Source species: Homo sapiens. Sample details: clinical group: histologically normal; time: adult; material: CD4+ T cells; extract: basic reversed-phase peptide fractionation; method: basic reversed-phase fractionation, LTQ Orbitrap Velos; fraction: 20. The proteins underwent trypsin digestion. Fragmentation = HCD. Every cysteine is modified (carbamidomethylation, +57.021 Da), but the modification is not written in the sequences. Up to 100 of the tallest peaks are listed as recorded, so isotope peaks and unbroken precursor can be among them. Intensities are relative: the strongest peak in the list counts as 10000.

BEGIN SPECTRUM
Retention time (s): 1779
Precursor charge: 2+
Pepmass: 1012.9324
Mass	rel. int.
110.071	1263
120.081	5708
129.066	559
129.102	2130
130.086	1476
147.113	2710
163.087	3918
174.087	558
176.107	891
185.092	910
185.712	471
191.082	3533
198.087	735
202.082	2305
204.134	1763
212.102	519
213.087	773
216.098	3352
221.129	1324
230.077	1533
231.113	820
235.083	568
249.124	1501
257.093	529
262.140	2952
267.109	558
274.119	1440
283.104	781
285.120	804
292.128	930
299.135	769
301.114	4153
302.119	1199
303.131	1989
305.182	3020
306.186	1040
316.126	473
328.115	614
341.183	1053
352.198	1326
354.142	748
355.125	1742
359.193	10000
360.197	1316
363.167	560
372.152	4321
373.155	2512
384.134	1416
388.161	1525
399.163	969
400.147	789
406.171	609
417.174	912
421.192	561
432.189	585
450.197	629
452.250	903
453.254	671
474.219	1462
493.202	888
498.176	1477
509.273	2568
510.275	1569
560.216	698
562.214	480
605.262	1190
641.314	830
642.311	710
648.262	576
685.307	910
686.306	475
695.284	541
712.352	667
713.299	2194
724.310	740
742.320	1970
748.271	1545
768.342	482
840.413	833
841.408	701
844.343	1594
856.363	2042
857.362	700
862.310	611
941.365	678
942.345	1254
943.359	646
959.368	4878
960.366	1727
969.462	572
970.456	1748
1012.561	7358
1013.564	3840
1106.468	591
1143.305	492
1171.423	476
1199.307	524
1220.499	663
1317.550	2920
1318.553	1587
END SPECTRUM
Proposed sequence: [+43.0058]-FTNSNTPNSYNHMDPDK
Confidence: 99%
Alternative assignments: none in contention
Mods: carbamylation on the N-terminus
Calculated monoisotopic mass: 2023.8330 Da
Precursor mass error: +8.5 ppm
Explained intensity: 43%
Bond coverage: 14 of 16
Precursor neutral mass: 2023.850 Da
Stretches of unproven order: N5-T6, S9-Y10
Identified fragments: 110.071 -> immonium H, 120.081 -> immonium F, 129.102 -> y1-H2O, 130.086 -> y1-NH3, 147.113 -> y1, 163.087 -> a1, 191.082 -> b1, 262.140 -> y2, 274.119 -> b2-H2O, 285.120 -> TNS-H2O internal, 292.128 -> b2, 299.135 -> PNS internal, 303.131 -> TNS internal, 316.126 -> NSN internal, 328.115 -> DPD internal, 341.183 -> y3-H2O, 359.193 -> y3, 360.197 -> y3 13C, 384.134 -> HMD internal, 388.161 -> b3-H2O, 406.171 -> b3, 417.174 -> TNSN internal, 474.219 -> y4, 493.202 -> b4, 498.176 -> NHMD internal, 605.262 -> y5, 713.299 -> PNSYNH internal, 724.310 -> y6-H2O, 742.320 -> y6, 856.363 -> y7, 857.362 -> y7 13C, 1106.468 -> y9, 1220.499 -> y10, 1317.550 -> y11, 1318.553 -> y11 13C